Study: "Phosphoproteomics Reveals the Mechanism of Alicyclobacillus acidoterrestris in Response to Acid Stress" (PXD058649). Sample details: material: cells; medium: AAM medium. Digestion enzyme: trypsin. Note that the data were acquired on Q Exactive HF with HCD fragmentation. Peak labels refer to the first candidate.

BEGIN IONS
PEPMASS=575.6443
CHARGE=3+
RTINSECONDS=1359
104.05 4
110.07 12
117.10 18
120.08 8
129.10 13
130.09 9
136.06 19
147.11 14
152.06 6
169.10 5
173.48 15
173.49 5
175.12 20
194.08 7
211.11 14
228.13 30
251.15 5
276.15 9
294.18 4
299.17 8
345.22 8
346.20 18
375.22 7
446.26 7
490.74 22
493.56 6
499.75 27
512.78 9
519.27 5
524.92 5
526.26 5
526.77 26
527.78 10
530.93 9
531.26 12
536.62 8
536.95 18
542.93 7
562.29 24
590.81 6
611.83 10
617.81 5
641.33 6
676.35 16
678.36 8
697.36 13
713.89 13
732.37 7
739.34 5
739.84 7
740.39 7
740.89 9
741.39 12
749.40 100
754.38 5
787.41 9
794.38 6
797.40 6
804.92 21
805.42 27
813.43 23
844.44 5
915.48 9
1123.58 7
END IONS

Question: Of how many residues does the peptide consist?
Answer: It contains 16 residues.

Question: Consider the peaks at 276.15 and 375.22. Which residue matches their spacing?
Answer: Gap of 99.07 observed, consistent with residue mass 99.07 for valine (V).

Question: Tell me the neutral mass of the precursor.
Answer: Applying (m/z − 1.00728) × 3 yields 1723.911 Da.

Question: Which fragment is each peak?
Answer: 147.11 [y1], 276.15 [y2], 375.22 [y3], 446.26 [y4], 697.36 [y7], 844.44 [y8], 678.36 [y12^2], 713.89 [y13^2], 749.40 [y14^2], 813.43 [y15^2], 228.13 [b2], 299.17 [b3], 129.10 [y1-H2O], 130.09 [y1-NH3], 740.39 [y14-H2O^2], 740.89 [y14-NH3^2], 804.92 [y15-NH3^2], 211.11 [b2-NH3], 110.07 [imm(H)], 120.08 [imm(F)], 741.39 [y14-NH3^2+i], 805.42 [y15-NH3^2+i]

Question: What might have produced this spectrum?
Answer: VQAALRNQFGGHAVEK
How sure: 0.99